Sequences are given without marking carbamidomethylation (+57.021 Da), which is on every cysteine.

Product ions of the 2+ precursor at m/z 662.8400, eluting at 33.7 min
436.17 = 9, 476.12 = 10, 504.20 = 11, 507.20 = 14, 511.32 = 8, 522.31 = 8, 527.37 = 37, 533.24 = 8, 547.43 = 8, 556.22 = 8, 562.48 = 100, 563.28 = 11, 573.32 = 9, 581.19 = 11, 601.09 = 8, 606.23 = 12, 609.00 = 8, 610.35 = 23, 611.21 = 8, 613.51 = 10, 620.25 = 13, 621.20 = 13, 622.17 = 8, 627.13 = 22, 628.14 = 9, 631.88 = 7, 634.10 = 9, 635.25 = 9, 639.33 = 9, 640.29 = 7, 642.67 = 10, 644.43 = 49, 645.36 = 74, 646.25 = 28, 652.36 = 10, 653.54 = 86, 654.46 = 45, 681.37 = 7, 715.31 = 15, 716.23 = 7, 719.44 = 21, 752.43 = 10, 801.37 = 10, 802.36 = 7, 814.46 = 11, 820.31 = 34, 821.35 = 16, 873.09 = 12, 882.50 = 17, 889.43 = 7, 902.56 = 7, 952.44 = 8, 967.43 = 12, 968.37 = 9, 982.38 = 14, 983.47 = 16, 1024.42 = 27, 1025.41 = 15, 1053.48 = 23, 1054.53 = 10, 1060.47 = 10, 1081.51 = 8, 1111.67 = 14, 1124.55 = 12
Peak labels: 573.32 (y5), 644.43 (y6 +A), 715.31 (y7 +A), 814.46 (y8 +V), 1053.48 (y11 +PAA), 527.37 (y11++), 1124.55 (y12 +A), 511.32 (b6), 610.35 (b7 +V), 681.37 (b8 +A), 752.43 (b9 +A), 952.44 (b11 +AE), 1081.51 (b12 +E), 556.22 (y5-NH3), 653.54 (p-H2O++), 611.21 (b7 isotope), 716.23 (y7 isotope), 1054.53 (y11 isotope)
Peptide: AEAPAAVAAAEEPK
Assignment confidence: very high, 99%
Runners-up: none
Mods: none | Formula: C57H93N15O21 | Precursor mass error: -1.2 ppm | Neutral mass: 1323.665 Da | Residues whose order the peaks leave open: A1-E2, P4-A6, A10-E11, P13-K14

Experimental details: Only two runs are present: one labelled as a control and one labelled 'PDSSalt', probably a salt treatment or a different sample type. Enzymatic digestion was performed using trypsin. Precursors were fragmented using CID. Fragments were measured at unit resolution, so match them within 0.5 m/z.